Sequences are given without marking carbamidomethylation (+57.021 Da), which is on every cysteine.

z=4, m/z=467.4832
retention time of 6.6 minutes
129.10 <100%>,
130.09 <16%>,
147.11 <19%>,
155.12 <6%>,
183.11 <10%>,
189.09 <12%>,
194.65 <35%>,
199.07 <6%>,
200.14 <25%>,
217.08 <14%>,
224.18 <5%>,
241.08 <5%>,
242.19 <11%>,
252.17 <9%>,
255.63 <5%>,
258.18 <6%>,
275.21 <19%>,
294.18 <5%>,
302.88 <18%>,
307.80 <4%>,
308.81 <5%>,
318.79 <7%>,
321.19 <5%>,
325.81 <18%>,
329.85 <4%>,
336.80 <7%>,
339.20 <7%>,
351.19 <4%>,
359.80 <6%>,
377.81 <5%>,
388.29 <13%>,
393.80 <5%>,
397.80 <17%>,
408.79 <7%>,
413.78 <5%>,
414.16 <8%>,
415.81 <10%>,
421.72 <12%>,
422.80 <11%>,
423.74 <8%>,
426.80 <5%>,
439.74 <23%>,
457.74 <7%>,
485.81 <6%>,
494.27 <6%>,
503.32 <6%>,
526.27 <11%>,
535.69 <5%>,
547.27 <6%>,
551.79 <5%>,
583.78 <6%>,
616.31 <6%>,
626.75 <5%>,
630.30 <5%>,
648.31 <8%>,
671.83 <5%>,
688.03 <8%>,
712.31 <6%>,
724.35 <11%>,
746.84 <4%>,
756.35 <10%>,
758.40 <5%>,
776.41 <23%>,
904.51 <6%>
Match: NLKSEEDM(+15.99)KGSEDLKK
Estimated probability: 99%
Competing matches: none
Mods: oxidation on M8; Chemical formula: C76H131N21O31S; Monoisotopic mass: 1865.9041 Da; Error: -0.2 ppm; Intensity explained: 52%; Bond coverage: 11 of 15; From protein: Myoglobin (Mb, P04247); Location: 49-64; Species: Mus musculus; Measured neutral mass: 1865.904 Da
Ions assigned: y1 147.11, y2 275.21, y3 388.29, y3(2+) 194.65, y4 503.32, y7 776.41, y8 904.51, y9(2+) 526.27, y9(3+) 351.19, y10(2+) 583.78, y11(2+) 648.31, y13(2+) 756.35, y14(3+) 547.27, y1-H2O 129.10, y1-NH3 130.09, y2-NH3 258.18, y7-H2O 758.40, y9-CH4SO(2+) 494.27, y10-CH4SO(2+) 551.79, y11-CH4SO(2+) 616.31, y13-CH4SO(2+) 724.35, b3-NH3 339.20, a2 200.14

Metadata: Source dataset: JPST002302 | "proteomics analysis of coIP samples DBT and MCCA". The biological source of the sample is Mus musculus. Recorded for this sample: genotype: wild type; treatment: IgG control pull-down. The protease here was trypsin. Tandem mass spectra were obtained on Q Exactive by means of HCD fragmentation.